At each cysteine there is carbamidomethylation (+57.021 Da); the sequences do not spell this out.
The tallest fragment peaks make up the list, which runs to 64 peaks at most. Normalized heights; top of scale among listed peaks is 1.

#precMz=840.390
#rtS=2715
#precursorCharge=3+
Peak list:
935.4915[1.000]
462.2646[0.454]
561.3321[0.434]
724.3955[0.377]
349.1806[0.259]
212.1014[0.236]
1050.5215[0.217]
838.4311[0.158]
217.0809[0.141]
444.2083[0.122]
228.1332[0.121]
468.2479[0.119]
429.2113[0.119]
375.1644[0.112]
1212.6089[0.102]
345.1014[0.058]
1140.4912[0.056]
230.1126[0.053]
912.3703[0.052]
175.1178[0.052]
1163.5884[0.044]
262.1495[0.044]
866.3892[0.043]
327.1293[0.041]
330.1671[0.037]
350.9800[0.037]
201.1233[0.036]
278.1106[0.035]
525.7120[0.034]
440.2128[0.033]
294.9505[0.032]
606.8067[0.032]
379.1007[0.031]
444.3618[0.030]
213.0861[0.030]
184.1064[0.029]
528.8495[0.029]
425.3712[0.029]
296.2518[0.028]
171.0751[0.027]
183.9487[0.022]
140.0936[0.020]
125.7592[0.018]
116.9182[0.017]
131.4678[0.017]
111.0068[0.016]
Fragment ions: y1 +R at 175.1178, y2 +S at 262.1495, y3 +S at 349.1806, y4 +L at 462.2646, y5 +V at 561.3321, y6 +Y at 724.3955, y7 +N at 838.4311, y8 +P at 935.4915, y8^2 at 468.2479, y9 +D at 1050.5215, y10 +L at 1163.5884, b2 +TD at 217.0809, b3 +L at 330.1671, b4 +N at 444.2083, b8-NH3 at 866.3892, NP-CO internal at 184.1064, LS internal at 201.1233, NP internal at 212.1014, PD internal at 213.0861, LN internal at 228.1332, NY internal at 278.1106, NPD internal at 327.1293, GGDD internal at 345.1014, PNY internal at 375.1644, DLNP internal at 440.2128
Top candidate: TDLNPDNLQGGDDLDPNYVLSSR with an M+1 precursor - fairly high, 90%
Formula: C105H164N30O42
Calculated monoisotopic mass: 2517.1619 Da
Explained intensity: 84%
Cleavages seen: 13 of 22
Protein: Creatine kinase B-type (CKB, P12277)
Position in protein: 108-130
Species: Homo sapiens
Stretches of unproven order: T1-D2, P5-D13

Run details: This one is from Homo sapiens. Protease used: trypsin. Fragmentation method: HCD.